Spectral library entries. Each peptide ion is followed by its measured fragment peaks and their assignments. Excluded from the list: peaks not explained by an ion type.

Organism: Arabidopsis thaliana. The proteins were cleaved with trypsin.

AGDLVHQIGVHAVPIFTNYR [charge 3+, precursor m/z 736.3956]
157.107 5 y1-18
175.118 21 y1
244.092 10 b3
329.181 7 a4
357.175 7 b4
455.741 5 y7^2+
456.243 6 b5
564.300 40 b11^2+
599.818 35 b12^2+
649.356 9 b13^2+
700.339 10 y5
721.367 5 b7
813.425 5 y6
834.446 5 b8
876.472 9 y15^2+
891.467 7 b9
910.475 100 y7
990.532 22 b10
1009.544 14 y8
1080.580 12 y9
Confidence in the match: 99%

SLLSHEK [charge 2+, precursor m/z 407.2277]
60.045 5 a1
84.045 3 imm(E-18)
84.081 8 imm(K-17)
86.097 54 imm(L/I)
102.055 1 imm(E)
110.071 5 imm(H)
129.102 11 y1-18
130.086 2 y1-17
147.113 3 y1
173.128 100 a2
201.123 23 b2
225.098 5 internal-SH
258.143 2 y2-18
267.108 3 internal-HE
276.155 4 y2
298.165 2 y5-18^2+
307.168 3 y5^2+
320.171 3 internal-LSH-18
338.182 6 internal-LSH
354.140 4 internal-SHE
363.711 4 y6^2+
395.203 1 y3-18
413.214 8 y3
467.226 5 internal-LSHE
500.246 14 y4
595.319 6 y5-18
613.330 22 y5
Confidence in the match: 99%